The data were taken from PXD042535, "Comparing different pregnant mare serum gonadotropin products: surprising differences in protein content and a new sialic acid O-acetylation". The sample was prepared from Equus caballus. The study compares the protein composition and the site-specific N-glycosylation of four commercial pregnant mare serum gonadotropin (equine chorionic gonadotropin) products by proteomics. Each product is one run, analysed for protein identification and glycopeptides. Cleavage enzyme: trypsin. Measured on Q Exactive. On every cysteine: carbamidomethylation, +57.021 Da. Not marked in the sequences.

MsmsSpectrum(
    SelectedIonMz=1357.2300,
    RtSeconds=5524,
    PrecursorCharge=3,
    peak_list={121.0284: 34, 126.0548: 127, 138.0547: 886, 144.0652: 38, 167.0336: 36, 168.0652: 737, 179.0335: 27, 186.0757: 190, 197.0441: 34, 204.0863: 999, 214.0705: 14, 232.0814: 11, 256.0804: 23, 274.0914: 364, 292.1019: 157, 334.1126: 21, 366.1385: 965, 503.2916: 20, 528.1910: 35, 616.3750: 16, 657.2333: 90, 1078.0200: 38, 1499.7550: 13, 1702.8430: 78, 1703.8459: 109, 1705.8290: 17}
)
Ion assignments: no assignments
Assignment: unassigned